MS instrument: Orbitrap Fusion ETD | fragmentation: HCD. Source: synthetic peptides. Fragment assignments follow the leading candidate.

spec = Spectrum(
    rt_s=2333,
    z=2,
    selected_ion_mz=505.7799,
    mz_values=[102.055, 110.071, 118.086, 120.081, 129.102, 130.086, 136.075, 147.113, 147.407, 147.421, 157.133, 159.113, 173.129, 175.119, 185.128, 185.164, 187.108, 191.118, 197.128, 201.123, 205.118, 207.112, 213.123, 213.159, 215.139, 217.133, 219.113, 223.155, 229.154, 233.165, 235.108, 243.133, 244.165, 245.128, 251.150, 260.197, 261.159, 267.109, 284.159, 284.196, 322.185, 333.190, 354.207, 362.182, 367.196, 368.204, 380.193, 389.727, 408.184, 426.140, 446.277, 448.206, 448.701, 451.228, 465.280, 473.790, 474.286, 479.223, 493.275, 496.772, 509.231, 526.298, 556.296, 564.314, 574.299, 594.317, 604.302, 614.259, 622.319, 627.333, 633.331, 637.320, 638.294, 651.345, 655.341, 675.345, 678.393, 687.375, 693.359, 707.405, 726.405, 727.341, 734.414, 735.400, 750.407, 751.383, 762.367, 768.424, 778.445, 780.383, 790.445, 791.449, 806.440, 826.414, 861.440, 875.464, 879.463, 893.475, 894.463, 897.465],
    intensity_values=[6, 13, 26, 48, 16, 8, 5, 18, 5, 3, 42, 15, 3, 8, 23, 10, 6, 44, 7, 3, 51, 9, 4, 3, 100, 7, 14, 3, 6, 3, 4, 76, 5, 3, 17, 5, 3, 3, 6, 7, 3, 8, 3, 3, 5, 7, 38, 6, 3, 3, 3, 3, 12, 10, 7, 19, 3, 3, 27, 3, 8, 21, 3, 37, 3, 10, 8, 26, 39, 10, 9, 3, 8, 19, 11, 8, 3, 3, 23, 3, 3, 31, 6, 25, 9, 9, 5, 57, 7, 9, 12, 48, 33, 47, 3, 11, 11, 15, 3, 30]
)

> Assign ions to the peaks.
y1 (118.09), y2 (205.12), y5 (526.30), y6 (655.34), y7 (768.42), y8 (897.47), b2 (243.13), b5 (622.32), b6 (735.40), b6²⁺ (368.20), b7 (806.44), b8 (893.48), y2-H2O (187.11), y7-H2O (750.41), y8-H2O (879.46), b5-H2O (604.30), b8-H2O (875.46), a2 (215.14), a5 (594.32), a6 (707.41), a7 (778.45), precursor-H2O²⁺ (496.77), internal-HLA (322.19), internal-LEH-H2O (362.18), internal-LEH (380.19), internal-EHLA (451.23), internal-LEHL (493.28), internal-ELEH (509.23), immonium E (102.06), immonium H (110.07), b8 M+1 (894.46)

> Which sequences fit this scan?
- LELEHLASV (confidence 0.99)